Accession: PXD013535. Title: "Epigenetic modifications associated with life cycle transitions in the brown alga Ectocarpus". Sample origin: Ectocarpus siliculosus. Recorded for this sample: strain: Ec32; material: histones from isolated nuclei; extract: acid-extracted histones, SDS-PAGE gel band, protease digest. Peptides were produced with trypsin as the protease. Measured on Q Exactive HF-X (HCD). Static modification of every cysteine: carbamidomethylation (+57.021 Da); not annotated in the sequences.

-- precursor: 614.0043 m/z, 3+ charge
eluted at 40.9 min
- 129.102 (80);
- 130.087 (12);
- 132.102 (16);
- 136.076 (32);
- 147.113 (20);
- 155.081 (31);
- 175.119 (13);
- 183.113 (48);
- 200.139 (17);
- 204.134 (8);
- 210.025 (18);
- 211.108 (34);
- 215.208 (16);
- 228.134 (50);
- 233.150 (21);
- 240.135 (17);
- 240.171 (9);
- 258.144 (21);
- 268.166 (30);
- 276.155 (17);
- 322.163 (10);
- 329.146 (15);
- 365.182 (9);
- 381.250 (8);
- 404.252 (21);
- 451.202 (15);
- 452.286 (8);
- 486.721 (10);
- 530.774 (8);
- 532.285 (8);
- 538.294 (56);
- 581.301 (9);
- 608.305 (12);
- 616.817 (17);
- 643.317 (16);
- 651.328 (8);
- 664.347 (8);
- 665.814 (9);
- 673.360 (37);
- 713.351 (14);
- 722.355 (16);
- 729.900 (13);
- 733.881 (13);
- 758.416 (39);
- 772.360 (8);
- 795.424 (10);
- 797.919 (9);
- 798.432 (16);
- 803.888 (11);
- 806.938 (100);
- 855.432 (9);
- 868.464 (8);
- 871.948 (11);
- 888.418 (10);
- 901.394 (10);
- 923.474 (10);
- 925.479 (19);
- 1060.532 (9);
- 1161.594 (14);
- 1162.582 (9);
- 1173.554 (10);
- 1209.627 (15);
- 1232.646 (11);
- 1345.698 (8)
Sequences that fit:
#1 LNPGILATHQEYVKEK: very strong
Elemental formula: C83H134N22O25
Monoisotopic mass: 1838.9890 Da
Explained intensity: 63%
Bond coverage: 12 of 15
Observed mass: 1838.991 Da
Residues the ladder does not order: L1-N2, E11-V13
Assignments: 129.102: y1-H2O; 130.087: y1-NH3; 136.076: imm Y; 147.113: y1; 155.081: int PG; 200.139: a2; 211.108: b2-NH3; 228.134: b2; 258.144: y2-H2O; 268.166: int PGI; 276.155: y2; 365.182: b4-NH3; 381.250: int PGIL; 404.252: y3; 452.286: int PGILA; 530.774: y8²⁺; 538.294: y14³⁺; 581.301: y9²⁺; 608.305: y10-NH3²⁺; 616.817: y10²⁺; 664.347: y11-H2O²⁺; 673.360: y11²⁺; 729.900: y12²⁺; 758.416: y13²⁺; 795.424: y6; 798.432: y14-NH3²⁺; 806.938: y14²⁺; 923.474: y7; 1060.532: y8; 1161.594: y9; 1345.698: y11